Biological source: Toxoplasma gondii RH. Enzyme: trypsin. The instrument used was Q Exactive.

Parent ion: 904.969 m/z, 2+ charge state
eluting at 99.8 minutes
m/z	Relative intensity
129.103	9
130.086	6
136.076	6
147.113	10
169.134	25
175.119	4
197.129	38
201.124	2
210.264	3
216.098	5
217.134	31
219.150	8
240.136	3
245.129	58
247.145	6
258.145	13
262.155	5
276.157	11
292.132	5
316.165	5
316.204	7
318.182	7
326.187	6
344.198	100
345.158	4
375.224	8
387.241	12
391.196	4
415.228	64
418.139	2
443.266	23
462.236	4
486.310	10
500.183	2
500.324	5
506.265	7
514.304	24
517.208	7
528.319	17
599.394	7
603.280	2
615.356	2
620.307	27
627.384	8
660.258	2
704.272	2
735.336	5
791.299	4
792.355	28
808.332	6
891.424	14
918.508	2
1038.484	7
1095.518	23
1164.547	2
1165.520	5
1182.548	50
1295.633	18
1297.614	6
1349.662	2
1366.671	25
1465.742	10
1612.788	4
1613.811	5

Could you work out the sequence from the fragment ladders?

The precursor at m/z 904.969, charge 2+, has a neutral mass of 1807.923 Da.

y series (read from the C-terminus; start 19.018, water plus a proton):
y1 147.113: +128.095 = K
y2 276.157: +129.044 = E
y3 375.224: +99.067 = V
y4 506.265: +131.041 = M
y5 620.307: +114.042 = N
y6 735.336: +115.029 = D
y7 792.355: +57.019 = G
y8 891.424: +99.069 = V
y9 1038.484: +147.060 = F
y10 1095.518: +57.034 = G
y11 1182.548: +87.030 = S
y12 1295.633: +113.085 = L/I
y13 1366.671: +71.038 = A
y14 1465.742: +99.071 = V
The last y ion falls 343.19 short of MH+, which corresponds to a stretch of undetermined residues

Take a proton (1.007) as the start and read the b series from the N-terminus:
b2 197.129: +196.122 = a mass that would fit P + V
b3 344.198: +147.069 = F
b4 443.266: +99.068 = V
b5 514.304: +71.038 = A
b6 627.384: +113.080 = L/I
b? 918.508: +291.124 = a mass that would fit Q + Y

From these steps alone: <196.122>FVALSGFVGDNMVEK. Each L may be isoleucine.

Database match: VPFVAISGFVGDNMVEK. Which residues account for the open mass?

Gap 196.122 -> VP (196.121)
Total: 1807.918 Da calculated, 1807.923 Da from the precursor.

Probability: 0.99
Fragment ions: y1-H2O 129.10, y1-NH3 130.09, y1 147.11, a2 169.13, b2 197.13, int(IS) 201.12, int(PF-CO) 217.13, int(FV-CO) 219.15, int(PF) 245.13, int(FV) 247.15, y2-H2O 258.15, y2 276.16, int(SGF) 292.13, a3 316.20, int(FVA) 318.18, b3-H2O 326.19, b3 344.20, int(NMV) 345.16, y3 375.22, int(SGFV) 391.20, int(GDNM) 418.14, b4 443.27, a5 486.31, y4 506.27, b5 514.30, int(PFVAI) 528.32, a6 599.39, y5-NH3 603.28, int(PFVAIS) 615.36, y5 620.31, b6 627.38, y6 735.34, y7 792.36, y8 891.42, b9 918.51, y9 1038.48, y10 1095.52, y11-H2O 1164.55, y11-NH3 1165.52, y11 1182.55, y12 1295.63, y13 1366.67, y14 1465.74